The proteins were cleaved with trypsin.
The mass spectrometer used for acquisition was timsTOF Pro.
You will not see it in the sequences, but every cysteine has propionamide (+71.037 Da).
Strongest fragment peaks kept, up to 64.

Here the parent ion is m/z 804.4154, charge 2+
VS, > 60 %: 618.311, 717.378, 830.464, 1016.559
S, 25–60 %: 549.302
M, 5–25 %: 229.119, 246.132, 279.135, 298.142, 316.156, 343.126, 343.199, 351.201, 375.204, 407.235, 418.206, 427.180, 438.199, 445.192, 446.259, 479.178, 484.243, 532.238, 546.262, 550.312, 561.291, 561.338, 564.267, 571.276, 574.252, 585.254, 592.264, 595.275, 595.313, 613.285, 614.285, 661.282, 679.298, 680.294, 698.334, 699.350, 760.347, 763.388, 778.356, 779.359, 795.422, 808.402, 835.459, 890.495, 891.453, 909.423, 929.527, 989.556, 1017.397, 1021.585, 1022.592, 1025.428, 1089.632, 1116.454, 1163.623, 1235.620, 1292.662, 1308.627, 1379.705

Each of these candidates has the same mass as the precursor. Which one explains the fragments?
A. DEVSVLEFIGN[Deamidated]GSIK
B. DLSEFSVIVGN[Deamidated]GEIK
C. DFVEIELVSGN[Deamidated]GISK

B
The matched b and y ions number 0 for A, 17 for B and 0 for C.

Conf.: 98%
Fragment assignments: 618.311 y6, 830.464 y8, 717.378 y7, 1016.559 y10, 929.527 y9, 760.347 b7-H2O, 427.180 b4-H2O, 592.264 b5, 661.282 b6-H2O, 1163.623 y11, 564.267 a5, 891.453 b8, 574.252 b5-H2O, 561.291 y5, 229.119 b2, 445.192 b4, 446.259 y4, 679.298 b6, 298.142 b3-H2O, 1292.662 y12, 795.422 precursor-H2O^2, 1379.705 y13, 316.156 b3, 778.356 b7